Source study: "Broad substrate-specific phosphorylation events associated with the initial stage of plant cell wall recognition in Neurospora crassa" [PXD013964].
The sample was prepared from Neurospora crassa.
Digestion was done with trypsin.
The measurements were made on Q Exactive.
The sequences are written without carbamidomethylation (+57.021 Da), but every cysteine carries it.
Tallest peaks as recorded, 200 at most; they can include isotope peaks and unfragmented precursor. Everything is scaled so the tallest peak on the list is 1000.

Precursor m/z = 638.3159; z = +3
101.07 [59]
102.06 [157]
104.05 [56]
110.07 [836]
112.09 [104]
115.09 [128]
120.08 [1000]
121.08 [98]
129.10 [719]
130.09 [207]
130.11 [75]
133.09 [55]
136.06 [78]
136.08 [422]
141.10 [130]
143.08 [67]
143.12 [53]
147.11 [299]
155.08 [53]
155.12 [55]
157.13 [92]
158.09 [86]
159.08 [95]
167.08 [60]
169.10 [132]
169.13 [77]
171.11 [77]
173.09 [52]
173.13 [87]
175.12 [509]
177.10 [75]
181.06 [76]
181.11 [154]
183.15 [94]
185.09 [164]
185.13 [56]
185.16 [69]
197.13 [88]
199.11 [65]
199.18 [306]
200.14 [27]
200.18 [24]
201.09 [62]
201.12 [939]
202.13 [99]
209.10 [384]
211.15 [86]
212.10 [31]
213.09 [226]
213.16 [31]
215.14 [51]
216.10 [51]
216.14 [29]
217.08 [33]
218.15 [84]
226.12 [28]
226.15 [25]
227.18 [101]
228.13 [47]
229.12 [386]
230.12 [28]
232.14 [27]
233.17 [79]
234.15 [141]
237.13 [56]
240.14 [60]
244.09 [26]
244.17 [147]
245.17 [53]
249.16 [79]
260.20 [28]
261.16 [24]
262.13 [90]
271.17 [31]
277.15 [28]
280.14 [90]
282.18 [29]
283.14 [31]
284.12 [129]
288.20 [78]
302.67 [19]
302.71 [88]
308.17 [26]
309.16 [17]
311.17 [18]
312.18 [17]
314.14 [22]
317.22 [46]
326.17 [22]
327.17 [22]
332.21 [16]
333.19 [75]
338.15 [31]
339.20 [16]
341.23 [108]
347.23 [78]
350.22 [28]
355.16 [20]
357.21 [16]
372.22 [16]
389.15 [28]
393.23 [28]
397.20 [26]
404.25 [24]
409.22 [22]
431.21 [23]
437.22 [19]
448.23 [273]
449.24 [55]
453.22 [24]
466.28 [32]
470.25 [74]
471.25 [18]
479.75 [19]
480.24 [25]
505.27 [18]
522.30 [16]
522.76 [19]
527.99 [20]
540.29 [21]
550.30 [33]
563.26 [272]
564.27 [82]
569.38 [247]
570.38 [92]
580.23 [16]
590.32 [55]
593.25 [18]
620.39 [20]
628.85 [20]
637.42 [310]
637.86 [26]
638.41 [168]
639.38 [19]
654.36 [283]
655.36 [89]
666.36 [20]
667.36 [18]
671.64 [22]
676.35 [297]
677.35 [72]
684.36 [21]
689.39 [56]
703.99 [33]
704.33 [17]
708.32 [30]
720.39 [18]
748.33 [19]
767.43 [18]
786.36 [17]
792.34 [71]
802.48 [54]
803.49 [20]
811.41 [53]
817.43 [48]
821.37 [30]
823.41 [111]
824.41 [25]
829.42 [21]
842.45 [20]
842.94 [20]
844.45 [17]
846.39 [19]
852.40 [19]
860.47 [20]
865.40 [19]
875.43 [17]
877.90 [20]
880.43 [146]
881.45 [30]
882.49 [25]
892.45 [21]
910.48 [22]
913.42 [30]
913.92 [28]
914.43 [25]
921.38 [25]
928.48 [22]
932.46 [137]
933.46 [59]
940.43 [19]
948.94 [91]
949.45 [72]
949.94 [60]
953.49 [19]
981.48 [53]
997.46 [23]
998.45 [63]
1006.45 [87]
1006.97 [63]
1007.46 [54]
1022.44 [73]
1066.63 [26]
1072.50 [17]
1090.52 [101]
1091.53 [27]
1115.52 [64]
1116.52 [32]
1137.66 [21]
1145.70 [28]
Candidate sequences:
  ALRPTDYDTGFLDCLR, probability 0.90
Elemental formula: C83H129N23O27S
Precursor error: +5.7 ppm
Intensity explained: 28%
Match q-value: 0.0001
Neutral mass: 1911.926 Da
Assigned peaks: imm. F = 120.08, y1 = 175.12, imm. Y = 136.08, y5 = 676.35, b6 = 654.36, y3 = 448.23, y4 = 563.26, y7 = 880.43, b8 = 932.46, y6 = 823.41, b3 = 341.23, imm. R-NH3 = 112.09, b10 = 1090.52, imm. F isotope = 121.08, a2 = 157.13, b6 isotope = 655.36, y1-NH3 = 158.09, y4 isotope = 564.27, y2 = 288.20, y5 isotope = 677.35, b8 isotope = 933.46, b2 = 185.13, y3 isotope = 449.24, y8 = 981.48, b7 = 817.43, y2-NH3 = 271.17, LDC internal = 389.15, b10 isotope = 1091.53, b5-H2O 2+ = 261.16, y3-NH3 = 431.21, PTD internal = 314.14, b7 2+ = 409.22, b10-H2O = 1072.50, b5-NH3 = 522.30